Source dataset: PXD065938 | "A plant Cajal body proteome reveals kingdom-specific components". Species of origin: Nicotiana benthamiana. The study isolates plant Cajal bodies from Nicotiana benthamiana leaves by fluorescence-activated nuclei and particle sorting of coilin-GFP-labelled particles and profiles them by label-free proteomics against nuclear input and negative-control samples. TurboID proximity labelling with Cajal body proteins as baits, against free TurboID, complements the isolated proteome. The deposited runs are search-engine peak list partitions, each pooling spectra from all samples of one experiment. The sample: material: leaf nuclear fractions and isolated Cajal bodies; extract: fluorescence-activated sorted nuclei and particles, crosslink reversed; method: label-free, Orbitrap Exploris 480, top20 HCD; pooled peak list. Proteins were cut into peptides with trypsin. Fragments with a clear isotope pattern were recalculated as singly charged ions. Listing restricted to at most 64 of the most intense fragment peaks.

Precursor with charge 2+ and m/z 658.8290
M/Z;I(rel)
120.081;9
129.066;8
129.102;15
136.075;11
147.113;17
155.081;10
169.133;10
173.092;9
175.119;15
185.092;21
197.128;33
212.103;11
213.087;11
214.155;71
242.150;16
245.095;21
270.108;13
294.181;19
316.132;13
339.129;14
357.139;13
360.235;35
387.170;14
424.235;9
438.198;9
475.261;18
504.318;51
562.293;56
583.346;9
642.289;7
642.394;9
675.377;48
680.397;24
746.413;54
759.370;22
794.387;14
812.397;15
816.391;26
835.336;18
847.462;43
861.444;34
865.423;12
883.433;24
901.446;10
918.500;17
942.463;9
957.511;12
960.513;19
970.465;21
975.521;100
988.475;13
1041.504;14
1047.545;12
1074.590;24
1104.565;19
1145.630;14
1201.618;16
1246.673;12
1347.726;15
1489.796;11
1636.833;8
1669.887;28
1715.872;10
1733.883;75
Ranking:
1) N[+0.9840]PGSVNQDPIFK - secure, 99%
Mods: deamidation on N1
Chemical formula: C58H89N15O20
Precursor mass error: +2.0 ppm
Share of listed intensity explained: 21%
Bond coverage: 8 of 11
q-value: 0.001
Neutral mass: 1315.643 Da
Order not shown by the fragments: N6-D8, P9-I10
What each peak is:
504.32 y4+
861.44 y7+
185.09 a2+
960.51 y8+
294.18 y2+
1104.57 y10+
147.11 y1+
1201.62 y11+
129.10 y1-H2O+
339.13 b4-H2O+
357.14 b4+
270.11 b3+
1047.55 y9+
213.09 b2+
438.20 b5-H2O+
120.08 F immonium